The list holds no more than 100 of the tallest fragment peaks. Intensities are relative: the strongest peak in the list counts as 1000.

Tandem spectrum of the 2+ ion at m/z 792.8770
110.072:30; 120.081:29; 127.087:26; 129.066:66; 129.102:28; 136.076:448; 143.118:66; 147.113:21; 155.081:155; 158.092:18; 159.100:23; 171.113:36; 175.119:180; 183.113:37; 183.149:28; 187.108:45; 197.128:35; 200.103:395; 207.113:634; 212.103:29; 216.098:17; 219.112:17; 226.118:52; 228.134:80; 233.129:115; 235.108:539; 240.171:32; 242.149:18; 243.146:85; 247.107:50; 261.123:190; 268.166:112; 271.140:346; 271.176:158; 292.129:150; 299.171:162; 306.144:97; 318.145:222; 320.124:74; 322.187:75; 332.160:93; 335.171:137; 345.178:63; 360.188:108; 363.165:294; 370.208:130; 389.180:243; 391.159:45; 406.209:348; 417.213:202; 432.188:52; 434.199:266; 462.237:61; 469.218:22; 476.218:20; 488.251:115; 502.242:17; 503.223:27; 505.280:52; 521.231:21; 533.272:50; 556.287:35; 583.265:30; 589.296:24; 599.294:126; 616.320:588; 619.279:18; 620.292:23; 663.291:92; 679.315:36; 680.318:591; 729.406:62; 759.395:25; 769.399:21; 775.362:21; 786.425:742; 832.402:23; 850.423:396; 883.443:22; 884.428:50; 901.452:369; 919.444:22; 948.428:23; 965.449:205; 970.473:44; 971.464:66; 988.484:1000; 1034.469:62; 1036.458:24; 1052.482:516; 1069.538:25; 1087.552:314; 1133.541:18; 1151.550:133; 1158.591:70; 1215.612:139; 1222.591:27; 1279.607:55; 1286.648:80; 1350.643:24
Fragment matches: {"y9-64": 988.484, "y7-64": 786.425, "a2": 207.113, "y5": 680.318, "y5-64": 616.320, "b2": 235.108, "y9": 1052.482, "imm Y": 136.076, "y7": 850.423, "int AGA": 200.103, "y8-64": 901.452, "a5": 406.209, "y10-64": 1087.552, "b4": 363.165, "b5": 434.199, "y8": 965.449, "y1": 175.119, "int AGAV": 299.171, "int YAG": 292.129, "y12-64": 1215.612, "a4": 335.171, "y10": 1151.550, "int GIP": 268.166, "b3": 306.144, "y5-17": 663.291, "int GAV": 228.134, "y13-64": 1286.648, "y2": 322.187, "y11-64": 1158.591, "y6-64": 729.406, "y9-18": 1034.469, "y12": 1279.607, "a6": 505.280, "b6": 533.272, "y4": 583.265, "imm F": 120.081, "y11": 1222.591, "y13": 1350.643, "y8-17": 948.428, "y3": 469.218, "y10-18": 1133.541, "y1-17": 158.092}
Interpretation: AYAGAVSN(deam)GIPNM(ox)FR, 0.99
Modifications: deamidation on N8 and oxidation on M13
Theoretical neutral mass: 1583.7402 Da
Precursor error: -0.5 ppm
Cleavages seen: 12 of 14
Source protein: Cytochrome b-c1 complex subunit 8 (LOC118263315, A0A2H1VN79)
Species: Spodoptera frugiperda
Residues the ladder does not order: A1-Y2, G9-I10

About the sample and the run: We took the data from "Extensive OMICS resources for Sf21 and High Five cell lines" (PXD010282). Organisms in this study: Spodoptera frugiperda and Trichoplusia ni. Digestion of the proteins employed trypsin. Fragment peaks have been charge-reduced to 1+ wherever their charge could be determined.